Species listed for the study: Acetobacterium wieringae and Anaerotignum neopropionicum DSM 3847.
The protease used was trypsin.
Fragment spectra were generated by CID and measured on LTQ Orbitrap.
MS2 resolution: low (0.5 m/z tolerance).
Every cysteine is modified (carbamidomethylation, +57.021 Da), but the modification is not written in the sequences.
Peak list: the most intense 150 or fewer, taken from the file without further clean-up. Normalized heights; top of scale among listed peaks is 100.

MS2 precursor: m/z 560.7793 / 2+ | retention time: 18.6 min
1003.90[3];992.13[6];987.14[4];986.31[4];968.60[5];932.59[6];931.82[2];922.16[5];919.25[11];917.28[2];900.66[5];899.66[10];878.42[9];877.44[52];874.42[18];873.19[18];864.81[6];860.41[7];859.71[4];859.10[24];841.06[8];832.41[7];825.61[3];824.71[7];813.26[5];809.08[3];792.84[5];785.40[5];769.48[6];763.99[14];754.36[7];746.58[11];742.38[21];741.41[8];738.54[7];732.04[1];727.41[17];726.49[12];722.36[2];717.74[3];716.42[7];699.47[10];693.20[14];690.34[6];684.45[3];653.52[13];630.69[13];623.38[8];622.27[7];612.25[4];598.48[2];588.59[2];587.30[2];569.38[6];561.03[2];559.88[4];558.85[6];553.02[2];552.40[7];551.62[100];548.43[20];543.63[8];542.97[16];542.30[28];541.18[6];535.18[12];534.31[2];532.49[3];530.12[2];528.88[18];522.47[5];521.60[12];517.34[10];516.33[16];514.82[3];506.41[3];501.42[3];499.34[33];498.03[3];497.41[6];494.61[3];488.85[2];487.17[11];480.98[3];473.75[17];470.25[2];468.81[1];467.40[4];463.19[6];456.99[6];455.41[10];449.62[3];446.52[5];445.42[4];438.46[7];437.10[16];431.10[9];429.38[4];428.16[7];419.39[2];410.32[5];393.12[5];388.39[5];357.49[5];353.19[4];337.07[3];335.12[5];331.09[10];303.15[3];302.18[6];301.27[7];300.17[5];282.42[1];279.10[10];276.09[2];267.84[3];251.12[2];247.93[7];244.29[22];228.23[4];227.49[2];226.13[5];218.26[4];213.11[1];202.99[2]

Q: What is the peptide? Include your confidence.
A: SCM[Oxidation]QVAALPK (99%)

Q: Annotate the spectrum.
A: 244.29 y2, 499.34 y5, 551.62 prec-H2O^2, 598.48 y6, 622.27 b5, 693.20 b6, 726.49 y7, 860.41 b8-NH3, 877.44 b8, 878.42 b8 isotope

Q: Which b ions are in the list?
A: b5, b6 and b8.